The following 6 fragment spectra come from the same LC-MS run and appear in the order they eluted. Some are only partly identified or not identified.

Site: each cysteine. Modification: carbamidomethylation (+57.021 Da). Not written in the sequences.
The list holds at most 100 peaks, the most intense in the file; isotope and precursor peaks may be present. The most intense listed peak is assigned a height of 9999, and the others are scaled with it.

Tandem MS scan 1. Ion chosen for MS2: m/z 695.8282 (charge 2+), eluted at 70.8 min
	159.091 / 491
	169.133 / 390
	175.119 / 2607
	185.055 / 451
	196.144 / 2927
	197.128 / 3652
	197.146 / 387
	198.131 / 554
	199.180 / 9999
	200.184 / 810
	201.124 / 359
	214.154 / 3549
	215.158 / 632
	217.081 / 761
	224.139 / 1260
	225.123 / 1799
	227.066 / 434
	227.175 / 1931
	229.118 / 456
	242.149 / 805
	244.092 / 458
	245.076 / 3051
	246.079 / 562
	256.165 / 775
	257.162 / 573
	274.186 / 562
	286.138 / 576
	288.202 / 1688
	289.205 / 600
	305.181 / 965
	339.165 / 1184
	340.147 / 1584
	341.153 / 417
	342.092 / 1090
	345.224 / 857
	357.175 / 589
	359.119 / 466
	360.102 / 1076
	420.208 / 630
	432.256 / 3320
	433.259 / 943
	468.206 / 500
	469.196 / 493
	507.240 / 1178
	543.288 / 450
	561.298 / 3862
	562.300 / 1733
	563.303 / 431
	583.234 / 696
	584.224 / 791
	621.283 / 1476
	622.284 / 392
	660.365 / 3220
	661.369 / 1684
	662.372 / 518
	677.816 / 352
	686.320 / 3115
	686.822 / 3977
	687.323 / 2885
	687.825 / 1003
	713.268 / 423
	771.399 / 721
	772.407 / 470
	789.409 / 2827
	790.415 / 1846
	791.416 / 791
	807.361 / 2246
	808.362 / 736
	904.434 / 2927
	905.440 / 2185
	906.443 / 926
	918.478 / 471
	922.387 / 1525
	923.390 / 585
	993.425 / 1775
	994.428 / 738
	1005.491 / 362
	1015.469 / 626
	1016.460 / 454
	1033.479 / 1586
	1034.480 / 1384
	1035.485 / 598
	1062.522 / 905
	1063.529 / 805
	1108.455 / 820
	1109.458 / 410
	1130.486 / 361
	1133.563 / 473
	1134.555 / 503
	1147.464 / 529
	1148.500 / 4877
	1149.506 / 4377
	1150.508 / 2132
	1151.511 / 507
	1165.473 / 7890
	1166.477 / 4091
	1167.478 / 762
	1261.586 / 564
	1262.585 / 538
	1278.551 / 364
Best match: unknown
Precursor neutral mass: 1389.642 Da
Several fragments fit a peptide of similar m/z: QLDEDEVESAVR [z=2] - y(1) 175.119, b(2) 242.149, y(2) 274.186, y(3) 345.224, b(3) 357.175, y(4) 432.256, y(5) 561.298, y(6) 660.365, y(7) 789.409, y(8) 904.434, y(9) 1033.479, y(10) 1148.500, y(11) 1261.586

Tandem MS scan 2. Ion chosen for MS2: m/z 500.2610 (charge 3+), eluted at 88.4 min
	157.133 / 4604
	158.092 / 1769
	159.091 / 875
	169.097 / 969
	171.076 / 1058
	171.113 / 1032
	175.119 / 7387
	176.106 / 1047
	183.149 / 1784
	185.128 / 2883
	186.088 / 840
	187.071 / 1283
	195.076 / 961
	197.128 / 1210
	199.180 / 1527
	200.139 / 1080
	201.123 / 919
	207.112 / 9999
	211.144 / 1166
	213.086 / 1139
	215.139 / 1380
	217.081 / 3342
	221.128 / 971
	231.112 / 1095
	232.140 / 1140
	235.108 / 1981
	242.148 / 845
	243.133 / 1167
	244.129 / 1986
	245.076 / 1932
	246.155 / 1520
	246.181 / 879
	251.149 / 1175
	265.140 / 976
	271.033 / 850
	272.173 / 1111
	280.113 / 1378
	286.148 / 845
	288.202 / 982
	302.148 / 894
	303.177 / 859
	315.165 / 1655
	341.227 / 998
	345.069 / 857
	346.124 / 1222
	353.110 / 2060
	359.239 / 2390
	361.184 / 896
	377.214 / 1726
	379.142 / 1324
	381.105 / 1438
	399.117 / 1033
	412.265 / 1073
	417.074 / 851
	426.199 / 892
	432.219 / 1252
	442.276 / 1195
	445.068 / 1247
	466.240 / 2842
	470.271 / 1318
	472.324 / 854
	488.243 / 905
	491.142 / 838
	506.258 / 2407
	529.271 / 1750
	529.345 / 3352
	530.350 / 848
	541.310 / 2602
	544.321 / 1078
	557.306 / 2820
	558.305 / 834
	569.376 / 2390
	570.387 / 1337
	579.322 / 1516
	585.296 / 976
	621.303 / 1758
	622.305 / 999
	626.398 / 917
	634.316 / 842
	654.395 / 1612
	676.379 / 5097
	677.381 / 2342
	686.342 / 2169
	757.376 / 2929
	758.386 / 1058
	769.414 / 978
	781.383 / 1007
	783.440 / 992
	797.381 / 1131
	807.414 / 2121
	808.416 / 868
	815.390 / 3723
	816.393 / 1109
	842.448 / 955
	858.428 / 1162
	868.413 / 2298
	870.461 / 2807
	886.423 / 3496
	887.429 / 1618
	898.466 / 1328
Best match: SDIALELDLPQER (60%); none of these (40%)
Precursor neutral mass: 1497.761 Da
Fragment assignments:
m/z 158.092: y(1)-NH3
m/z 175.119: y(1)
m/z 265.140: y(4)^2+
m/z 286.148: y(2)-H2O
m/z 432.219: y(3)
m/z 529.271: y(4)
m/z 757.376: y(6)
m/z 758.386: y(6) isotope
m/z 870.461: y(7)

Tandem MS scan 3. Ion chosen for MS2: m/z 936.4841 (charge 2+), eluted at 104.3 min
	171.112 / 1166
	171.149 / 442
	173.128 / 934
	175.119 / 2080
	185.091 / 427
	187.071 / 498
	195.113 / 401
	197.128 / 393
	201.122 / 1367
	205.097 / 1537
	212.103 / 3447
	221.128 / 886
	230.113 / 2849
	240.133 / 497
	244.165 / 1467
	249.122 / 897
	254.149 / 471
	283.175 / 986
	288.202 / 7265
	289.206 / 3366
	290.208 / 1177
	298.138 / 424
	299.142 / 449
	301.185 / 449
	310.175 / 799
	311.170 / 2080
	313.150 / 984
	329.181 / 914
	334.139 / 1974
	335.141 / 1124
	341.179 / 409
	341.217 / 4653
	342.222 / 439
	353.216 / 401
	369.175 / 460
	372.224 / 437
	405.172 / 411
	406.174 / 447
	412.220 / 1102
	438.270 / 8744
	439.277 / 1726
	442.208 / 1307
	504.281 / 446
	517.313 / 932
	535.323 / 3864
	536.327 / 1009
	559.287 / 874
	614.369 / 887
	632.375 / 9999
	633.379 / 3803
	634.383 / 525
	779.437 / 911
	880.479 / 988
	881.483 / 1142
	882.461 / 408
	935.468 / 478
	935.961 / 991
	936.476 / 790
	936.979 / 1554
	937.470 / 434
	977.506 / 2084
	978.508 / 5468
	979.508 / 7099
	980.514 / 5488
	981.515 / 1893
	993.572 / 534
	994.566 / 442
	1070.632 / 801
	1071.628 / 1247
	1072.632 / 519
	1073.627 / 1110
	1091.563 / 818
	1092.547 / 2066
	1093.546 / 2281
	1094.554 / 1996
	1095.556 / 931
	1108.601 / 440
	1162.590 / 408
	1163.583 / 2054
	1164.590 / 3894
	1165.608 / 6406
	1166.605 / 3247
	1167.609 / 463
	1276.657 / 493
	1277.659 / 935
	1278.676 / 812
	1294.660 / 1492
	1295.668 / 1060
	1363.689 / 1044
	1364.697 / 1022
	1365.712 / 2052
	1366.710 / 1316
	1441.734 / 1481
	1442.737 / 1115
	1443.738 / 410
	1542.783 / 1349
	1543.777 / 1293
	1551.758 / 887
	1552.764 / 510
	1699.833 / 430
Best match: not identified
Precursor neutral mass: 1870.954 Da
Several fragments fit a peptide of similar m/z: GATVTFEGDITFPPPPPK [z=2] - b(3) 230.113, y(2) 244.165, b(4) 329.181, y(3) 341.217, y(4) 438.270, y(5) 535.323, y(6) 632.375, y(9) 993.572, y(10) 1108.601, y(12) 1294.660, y(13) 1441.734, y(14) 1542.783

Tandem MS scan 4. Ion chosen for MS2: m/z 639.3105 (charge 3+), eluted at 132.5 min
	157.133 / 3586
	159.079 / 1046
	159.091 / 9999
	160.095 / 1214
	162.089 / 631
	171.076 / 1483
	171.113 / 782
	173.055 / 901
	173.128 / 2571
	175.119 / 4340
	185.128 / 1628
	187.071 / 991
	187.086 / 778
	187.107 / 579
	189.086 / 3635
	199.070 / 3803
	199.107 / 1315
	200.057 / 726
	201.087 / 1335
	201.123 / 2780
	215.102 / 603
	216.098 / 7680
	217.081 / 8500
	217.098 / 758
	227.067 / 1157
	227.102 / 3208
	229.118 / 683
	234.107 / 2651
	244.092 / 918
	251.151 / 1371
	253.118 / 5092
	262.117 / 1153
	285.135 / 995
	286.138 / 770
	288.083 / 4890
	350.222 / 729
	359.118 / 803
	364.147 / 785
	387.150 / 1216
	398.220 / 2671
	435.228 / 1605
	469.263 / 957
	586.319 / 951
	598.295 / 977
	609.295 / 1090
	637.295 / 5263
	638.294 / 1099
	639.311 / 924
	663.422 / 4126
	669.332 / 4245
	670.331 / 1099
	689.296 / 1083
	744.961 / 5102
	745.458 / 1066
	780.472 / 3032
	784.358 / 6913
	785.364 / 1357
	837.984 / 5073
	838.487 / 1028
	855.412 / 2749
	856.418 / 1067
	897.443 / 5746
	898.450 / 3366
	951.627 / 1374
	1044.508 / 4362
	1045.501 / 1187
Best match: no peptide assigned
Precursor neutral mass: 1914.910 Da
Several fragments fit a peptide of similar m/z: DGDVLHFLFNT [z=2] - b(2) 173.055, y(2) 234.107, b(3) 288.083, b(4) 387.150, b(6) 637.295, b(7) 784.358, b(8) 897.443, b(9) 1044.508

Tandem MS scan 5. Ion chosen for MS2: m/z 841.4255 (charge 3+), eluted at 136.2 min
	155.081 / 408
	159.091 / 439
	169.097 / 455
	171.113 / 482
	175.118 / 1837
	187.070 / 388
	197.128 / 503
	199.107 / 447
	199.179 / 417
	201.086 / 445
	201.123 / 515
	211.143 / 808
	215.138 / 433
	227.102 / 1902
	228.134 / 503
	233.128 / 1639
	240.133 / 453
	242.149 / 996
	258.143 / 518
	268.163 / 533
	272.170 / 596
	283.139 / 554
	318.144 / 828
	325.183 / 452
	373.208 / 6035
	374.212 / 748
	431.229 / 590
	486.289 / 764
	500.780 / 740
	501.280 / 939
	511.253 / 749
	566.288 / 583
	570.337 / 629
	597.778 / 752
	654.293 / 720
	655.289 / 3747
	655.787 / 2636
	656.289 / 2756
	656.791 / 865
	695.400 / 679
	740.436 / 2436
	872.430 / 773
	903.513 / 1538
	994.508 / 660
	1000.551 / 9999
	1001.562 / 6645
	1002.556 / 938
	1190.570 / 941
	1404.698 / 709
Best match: not identified
Precursor neutral mass: 2521.255 Da

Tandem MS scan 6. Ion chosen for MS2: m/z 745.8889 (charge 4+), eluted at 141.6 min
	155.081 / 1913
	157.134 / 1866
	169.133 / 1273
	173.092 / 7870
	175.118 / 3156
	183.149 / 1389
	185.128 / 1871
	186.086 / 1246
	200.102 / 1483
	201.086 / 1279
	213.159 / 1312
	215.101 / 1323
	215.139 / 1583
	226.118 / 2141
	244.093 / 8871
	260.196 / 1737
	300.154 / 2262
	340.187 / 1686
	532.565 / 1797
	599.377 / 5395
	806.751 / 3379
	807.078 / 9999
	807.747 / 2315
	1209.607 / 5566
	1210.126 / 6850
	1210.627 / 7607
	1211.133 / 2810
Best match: unknown
Precursor neutral mass: 2979.526 Da

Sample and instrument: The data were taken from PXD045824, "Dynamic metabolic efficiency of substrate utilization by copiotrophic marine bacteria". The study covers Alteromonas macleodii and Ruegeria pomeroyi DSS-3. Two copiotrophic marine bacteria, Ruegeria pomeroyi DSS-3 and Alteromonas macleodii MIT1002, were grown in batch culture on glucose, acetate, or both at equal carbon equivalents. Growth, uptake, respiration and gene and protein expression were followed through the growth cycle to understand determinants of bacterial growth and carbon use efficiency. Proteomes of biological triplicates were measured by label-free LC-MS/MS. The sample: strain: DSS-3; material: cells; medium: acetate. Proteolysis: trypsin. Data acquired on Orbitrap Fusion.